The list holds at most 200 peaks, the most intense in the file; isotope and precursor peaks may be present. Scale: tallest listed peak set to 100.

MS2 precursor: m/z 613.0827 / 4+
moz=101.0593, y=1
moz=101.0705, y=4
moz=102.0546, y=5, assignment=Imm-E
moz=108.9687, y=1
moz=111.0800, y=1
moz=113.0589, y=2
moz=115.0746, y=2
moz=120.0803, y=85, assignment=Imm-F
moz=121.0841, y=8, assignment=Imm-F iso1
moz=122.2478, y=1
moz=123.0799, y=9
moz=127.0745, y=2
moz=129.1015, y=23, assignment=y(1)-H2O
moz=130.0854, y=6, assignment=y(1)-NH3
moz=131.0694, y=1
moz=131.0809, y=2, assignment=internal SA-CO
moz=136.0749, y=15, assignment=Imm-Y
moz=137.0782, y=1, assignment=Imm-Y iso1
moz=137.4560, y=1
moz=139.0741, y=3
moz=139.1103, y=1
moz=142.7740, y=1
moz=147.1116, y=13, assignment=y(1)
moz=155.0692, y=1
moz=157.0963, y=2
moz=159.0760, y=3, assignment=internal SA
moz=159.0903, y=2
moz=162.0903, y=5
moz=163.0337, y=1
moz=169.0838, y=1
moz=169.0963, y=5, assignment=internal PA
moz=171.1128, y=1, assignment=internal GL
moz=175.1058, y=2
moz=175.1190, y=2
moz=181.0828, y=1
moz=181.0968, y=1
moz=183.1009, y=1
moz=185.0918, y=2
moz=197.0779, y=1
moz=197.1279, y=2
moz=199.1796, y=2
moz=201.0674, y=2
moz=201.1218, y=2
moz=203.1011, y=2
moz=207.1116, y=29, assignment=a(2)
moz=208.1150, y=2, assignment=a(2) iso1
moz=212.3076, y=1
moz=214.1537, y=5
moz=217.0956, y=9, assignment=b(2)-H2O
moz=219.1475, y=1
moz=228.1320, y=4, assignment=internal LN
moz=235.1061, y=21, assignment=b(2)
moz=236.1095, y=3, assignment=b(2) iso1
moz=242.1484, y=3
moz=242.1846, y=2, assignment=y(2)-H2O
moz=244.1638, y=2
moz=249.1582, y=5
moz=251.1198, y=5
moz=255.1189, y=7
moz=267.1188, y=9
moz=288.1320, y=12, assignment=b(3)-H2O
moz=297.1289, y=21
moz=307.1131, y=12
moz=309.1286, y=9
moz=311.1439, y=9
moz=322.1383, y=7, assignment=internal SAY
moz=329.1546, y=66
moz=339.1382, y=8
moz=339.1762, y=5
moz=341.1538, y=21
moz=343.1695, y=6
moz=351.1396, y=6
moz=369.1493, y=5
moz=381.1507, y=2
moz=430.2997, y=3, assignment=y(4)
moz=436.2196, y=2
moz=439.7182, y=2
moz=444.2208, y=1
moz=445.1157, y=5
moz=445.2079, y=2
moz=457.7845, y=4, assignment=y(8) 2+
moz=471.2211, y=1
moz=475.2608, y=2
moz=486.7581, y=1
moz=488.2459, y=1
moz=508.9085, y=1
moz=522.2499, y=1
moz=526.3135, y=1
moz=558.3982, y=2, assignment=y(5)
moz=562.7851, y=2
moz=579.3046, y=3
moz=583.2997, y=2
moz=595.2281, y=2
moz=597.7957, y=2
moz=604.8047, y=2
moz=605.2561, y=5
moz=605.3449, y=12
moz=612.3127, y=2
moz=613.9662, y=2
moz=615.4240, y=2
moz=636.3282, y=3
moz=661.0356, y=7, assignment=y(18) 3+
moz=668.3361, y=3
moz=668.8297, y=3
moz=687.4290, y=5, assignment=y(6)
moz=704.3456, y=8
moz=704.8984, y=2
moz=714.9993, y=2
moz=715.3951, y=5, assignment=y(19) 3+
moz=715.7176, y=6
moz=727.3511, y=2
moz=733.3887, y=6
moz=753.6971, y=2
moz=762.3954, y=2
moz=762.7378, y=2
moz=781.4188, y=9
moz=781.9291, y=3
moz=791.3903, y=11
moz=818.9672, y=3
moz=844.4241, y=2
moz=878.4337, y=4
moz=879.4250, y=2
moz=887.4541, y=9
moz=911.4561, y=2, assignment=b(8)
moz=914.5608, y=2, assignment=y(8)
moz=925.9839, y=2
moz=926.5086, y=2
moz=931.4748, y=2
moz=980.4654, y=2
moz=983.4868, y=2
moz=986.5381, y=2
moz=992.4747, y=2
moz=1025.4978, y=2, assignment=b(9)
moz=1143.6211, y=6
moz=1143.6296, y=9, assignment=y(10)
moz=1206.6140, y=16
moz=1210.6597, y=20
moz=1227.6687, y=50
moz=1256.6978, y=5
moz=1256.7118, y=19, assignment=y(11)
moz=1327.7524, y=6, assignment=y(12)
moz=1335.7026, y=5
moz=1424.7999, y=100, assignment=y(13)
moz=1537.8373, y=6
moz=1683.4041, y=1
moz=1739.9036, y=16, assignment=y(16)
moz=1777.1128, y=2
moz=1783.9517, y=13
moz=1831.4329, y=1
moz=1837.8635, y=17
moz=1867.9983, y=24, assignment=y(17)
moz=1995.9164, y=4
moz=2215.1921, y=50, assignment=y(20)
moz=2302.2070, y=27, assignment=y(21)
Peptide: FSAYIKNSNPALNDNLEKGLLK, near certain
Modifications: none | Chemical formula: C110H177N29O34 | Precursor error: +0.2 ppm | Cleavages seen: 16 of 21

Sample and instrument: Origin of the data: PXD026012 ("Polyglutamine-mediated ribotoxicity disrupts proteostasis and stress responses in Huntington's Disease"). The study's record names Homo sapiens and Mus musculus. The peptides result from digestion with trypsin. Multiply charged fragments may be listed at their singly charged m/z, since the data were charge-deconvoluted.